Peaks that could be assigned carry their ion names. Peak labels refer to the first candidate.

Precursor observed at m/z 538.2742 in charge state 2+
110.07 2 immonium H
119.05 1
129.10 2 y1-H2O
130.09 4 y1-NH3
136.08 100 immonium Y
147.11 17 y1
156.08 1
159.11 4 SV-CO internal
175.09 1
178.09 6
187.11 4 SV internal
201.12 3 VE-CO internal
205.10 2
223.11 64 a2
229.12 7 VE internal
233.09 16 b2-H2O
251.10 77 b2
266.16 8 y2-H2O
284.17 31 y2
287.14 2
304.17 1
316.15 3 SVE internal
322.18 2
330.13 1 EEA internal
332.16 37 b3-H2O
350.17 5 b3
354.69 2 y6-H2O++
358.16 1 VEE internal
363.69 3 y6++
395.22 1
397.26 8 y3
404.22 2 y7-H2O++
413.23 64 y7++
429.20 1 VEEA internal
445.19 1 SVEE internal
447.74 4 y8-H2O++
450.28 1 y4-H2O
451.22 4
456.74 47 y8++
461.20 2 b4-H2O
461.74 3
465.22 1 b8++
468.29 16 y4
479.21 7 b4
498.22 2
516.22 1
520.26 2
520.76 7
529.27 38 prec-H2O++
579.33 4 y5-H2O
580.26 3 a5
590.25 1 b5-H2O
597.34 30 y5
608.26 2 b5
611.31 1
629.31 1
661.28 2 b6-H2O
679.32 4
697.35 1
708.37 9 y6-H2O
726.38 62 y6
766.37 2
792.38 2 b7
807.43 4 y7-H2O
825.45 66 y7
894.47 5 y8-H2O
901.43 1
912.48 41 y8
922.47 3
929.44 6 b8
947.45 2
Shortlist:
#1 YSVEEAIHK, almost certain
Formula: C48H74N12O16
Calculated mass: 1074.5346 Da
Precursor mass error: -0.7 ppm
Explained intensity: 94%
Backbone bonds with an ion: 8 of 8
Neutral mass: 1074.534 Da
Order taken from the database: none

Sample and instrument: Experimental condition: run type: standard. MS2 fragmentation method: HCD. Source: synthetic peptides.